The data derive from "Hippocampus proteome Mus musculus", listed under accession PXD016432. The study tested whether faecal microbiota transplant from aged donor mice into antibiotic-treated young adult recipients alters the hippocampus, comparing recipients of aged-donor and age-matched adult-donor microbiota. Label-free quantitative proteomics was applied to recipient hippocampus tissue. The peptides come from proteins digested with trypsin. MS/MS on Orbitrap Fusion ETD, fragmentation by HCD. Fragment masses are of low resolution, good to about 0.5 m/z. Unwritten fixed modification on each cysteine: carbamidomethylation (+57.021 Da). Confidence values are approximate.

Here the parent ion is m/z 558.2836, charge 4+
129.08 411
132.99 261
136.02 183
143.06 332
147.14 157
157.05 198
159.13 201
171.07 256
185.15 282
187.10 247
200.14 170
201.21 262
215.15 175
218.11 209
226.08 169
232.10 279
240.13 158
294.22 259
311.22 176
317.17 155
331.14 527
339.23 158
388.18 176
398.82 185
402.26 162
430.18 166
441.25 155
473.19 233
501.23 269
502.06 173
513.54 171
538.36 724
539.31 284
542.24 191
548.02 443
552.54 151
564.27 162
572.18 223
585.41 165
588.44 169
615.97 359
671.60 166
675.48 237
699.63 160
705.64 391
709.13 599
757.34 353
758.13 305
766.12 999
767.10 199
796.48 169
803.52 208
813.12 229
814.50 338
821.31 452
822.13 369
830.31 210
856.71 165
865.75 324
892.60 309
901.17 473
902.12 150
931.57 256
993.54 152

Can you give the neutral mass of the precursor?
(m/z − 1.00728) × 4 = 2229.105 Da.

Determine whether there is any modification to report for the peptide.
No modification to report.

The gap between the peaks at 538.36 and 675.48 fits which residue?
Gap 137.12: histidine (H), residue mass 137.06.

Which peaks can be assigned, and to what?
147.14 [y1 +K], 294.22 [y2 +F], 441.25 [y3 +F], 538.36 [y4 +P], 675.48 [y5 +H], 803.52 [y6 +Q], 931.57 [y7 +K], 615.97 [y10^2+ +DAI], 709.13 [y12^2+ +GE], 766.12 [y13^2+ +N], 865.75 [y15^2+ +AQ], 901.17 [y16^2+ +A], 171.07 [b2 +LG], 331.14 [b3 +C], 430.18 [b4 +V], 814.50 [b8], 129.08 [y1-H2O], 143.06 [a2], 402.26 [a4 or y6^2+], 539.31 [y4 M+1]

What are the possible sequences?
LGCVAAQNGEDAIKQHPFFK
Estimated probability: 99%

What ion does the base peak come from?
m/z 766.12 = y13^2+; the last 13 residues (NGEDAIKQHPFFK), charge 2+.

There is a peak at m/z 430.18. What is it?
The peak at m/z 430.18 belongs to b4, i.e. the first 4 residues (LGCV), charge 1+.

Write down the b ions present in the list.
b2, b3, b4 and b8.

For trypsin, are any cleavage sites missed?
1, located after K14.